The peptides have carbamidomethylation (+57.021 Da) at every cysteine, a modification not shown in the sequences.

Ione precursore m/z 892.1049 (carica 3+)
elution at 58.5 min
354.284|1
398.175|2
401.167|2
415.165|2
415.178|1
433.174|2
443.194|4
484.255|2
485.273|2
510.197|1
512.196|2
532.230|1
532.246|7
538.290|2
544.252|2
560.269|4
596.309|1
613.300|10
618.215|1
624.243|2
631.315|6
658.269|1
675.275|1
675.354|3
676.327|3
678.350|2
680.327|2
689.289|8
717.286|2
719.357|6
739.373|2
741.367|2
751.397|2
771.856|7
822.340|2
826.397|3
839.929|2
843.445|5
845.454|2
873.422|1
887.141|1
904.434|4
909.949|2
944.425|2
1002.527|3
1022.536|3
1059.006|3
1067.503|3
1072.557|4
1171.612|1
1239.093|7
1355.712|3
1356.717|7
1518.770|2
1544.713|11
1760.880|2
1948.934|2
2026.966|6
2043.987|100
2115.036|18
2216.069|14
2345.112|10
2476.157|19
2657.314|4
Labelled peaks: 433.174 = internal META, 538.290 = y(4), 560.269 = b(5), 613.300 = b(6)-H2O, 631.315 = b(6), 675.354 = y(5), 678.350 = y(13)^2, 689.289 = internal PEGNQY, 843.445 = y(7), 1072.557 = y(10), 1171.612 = y(11), 1355.712 = y(13), 1518.770 = y(14), 1760.880 = y(16), 2026.966 = y(19)-NH3, 2043.987 = y(19), 2115.036 = y(20), 2216.069 = y(21), 2345.112 = y(22), 2476.157 = y(23)
Proposed peptide: VVMETAPEGNQYPSVAASPAHLSYR
Probability correct: 99%
Calculated mass: 2673.2857 Da
Precursor error: +2.7 ppm
Bonds covered: 13 of 24
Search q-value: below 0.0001
Protein match: Serpin domain-containing protein (serpinf1, A0A8D0DE02)
Neutral mass: 2673.293 Da

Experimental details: For digestion, trypsin was used. Recorded on timsTOF Pro.